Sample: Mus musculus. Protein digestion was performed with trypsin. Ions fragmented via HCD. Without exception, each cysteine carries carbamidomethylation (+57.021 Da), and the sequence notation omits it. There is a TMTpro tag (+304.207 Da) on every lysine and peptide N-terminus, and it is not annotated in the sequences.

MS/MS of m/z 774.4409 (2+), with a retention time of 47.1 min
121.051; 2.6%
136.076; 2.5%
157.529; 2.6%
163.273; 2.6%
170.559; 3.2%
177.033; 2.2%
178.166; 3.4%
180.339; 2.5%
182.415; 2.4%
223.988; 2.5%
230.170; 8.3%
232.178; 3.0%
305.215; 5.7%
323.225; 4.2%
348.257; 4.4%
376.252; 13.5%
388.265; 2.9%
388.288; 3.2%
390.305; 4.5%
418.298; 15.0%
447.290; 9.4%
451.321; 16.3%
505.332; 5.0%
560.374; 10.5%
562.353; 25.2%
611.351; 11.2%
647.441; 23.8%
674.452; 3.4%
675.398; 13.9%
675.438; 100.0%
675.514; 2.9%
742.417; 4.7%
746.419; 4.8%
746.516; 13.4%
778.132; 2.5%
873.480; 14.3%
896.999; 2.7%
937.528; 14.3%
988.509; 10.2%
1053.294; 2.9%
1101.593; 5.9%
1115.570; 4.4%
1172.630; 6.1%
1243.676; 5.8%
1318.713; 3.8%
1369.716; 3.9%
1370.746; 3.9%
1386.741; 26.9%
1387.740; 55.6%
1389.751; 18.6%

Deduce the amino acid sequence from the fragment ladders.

Precursor (2+) at m/z 774.4409: neutral mass 1546.867 Da.

The y series goes from the C-terminus, and its starting value is water plus a proton (19.018):
y1 451.321: +432.303 = K(+304.21)
y2 611.351: +160.030 = C(+57.02)
y4 873.480: +262.129 = perhaps V + Y (order unknown)
y5 988.509: +115.029 = D
y6 1101.593: +113.084 = L/I
y7 1172.630: +71.037 = A
Last y ion to MH+: 375.24 = A with the terminal +304.21

The b series is read from the N-terminus and starts from a proton (1.007):
b1 376.252: +375.245 = A with the terminal +304.21
b2 447.290: +71.038 = A
b3 560.374: +113.084 = L/I
b4 675.398: +115.024 = D
b6 937.528: +262.130 = perhaps V + Y (order unknown)
The last b ion falls 592.34 short of MH+ minus water, which corresponds to perhaps C(+57.02) + K(+304.21) (order unknown)

Result: AALD[262.130 Da]CK, incomplete where a mass is shown. Leu and Ile weigh the same, so both are written L.

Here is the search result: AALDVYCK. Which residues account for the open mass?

262.130: VY, 262.132 by calculation
Total: 1546.867 Da calculated, 1546.867 Da from the precursor.

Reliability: 99%
Fragment ions: [(136.076, "Imm-Y"), (305.215, "tag ion"), (348.257, "a1"), (376.252, "b1"), (447.290, "b2"), (451.321, "y1"), (560.374, "b3"), (611.351, "y2"), (675.398, "b4"), (873.480, "y4"), (937.528, "b6"), (988.509, "y5"), (1101.593, "y6"), (1172.630, "y7")]